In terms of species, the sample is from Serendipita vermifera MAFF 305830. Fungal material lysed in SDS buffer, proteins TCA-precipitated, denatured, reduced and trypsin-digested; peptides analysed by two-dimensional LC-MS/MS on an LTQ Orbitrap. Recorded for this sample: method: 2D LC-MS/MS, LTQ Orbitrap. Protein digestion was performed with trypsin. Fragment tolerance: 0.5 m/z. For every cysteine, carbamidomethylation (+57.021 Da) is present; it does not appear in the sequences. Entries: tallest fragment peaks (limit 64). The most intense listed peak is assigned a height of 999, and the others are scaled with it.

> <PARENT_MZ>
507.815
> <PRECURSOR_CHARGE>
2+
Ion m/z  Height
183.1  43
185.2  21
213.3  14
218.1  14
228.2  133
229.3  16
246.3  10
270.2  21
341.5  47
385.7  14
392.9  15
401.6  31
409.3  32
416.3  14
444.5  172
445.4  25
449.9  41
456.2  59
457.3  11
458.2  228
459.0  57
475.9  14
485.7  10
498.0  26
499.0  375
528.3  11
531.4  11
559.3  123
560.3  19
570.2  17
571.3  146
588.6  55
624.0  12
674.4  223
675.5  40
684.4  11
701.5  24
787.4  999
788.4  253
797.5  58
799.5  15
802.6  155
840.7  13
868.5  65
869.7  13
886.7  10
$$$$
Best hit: VKIDDLIAK
P(correct): 99%
Other possibilities: none found
Modified residues: none; Chemical formula: C46H83N11O14; Calculated mass: 1013.6121 Da; Backbone bonds with an ion: 8 of 8; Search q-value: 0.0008; Source protein: Uncharacterized protein (M408DRAFT_331829, A0A0C2X4N8); Location: 112-120; Species: Serendipita vermifera; Order not shown by the fragments: none
Peak assignments: 218.1 y2+; 444.5 y4+; 559.3 y5+; 674.4 y6+; 787.4 y7+; 458.2 y8++; 228.2 b2+; 341.5 b3+; 456.2 b4+; 571.3 b5+; 684.4 b6+; 797.5 b7+; 868.5 b8+; 499.0 precursor-H2O++; 445.4 y4+ isotope; 457.3 b4+ isotope; 560.3 y5+ isotope; 675.5 y6+ isotope; 788.4 y7+ isotope; 869.7 b8+ isotope